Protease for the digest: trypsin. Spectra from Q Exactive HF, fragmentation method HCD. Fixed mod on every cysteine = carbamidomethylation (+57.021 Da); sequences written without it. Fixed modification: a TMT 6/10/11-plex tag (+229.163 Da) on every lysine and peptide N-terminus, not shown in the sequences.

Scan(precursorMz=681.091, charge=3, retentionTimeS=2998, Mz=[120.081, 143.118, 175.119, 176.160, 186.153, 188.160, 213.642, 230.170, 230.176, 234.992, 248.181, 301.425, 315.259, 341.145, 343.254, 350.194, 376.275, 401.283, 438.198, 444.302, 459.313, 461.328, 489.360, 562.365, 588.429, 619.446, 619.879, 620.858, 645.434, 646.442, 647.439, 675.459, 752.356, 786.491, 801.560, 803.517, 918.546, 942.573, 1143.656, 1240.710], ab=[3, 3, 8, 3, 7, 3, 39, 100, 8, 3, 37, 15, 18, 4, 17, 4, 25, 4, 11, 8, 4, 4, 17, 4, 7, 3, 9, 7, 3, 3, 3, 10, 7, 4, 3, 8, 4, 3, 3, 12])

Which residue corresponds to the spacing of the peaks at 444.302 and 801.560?
Gap 357.258: lysine (K) with a TMT 6/10/11-plex tag, residue mass 357.258.

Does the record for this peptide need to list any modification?
Negative.

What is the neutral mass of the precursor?
2040.251 Da [(m/z − 1.00728) × 3].

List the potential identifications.
ITKPPQDQSVIK (near certain, 99%)

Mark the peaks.
m/z 376.275: y1
m/z 489.360: y2
m/z 588.429: y3
m/z 675.459: y4
m/z 803.517: y5
m/z 918.546: y6
m/z 1143.656: y8
m/z 1240.710: y9
m/z 620.858: y9 2+
m/z 343.254: b1
m/z 444.302: b2
m/z 801.560: b3
m/z 401.283: b3 2+
m/z 562.365: b6 2+
m/z 619.879: b7 2+
m/z 786.491: y5-NH3
m/z 315.259: a1
m/z 341.145: int PQD
m/z 438.198: int PPQD
m/z 230.170: intact tag

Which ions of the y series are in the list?
y1, y2, y3, y4, y5, y6, y8 and y9.

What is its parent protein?
Protein sidekick-2 (Sdk2, Q6V4S5), residues 502 to 513.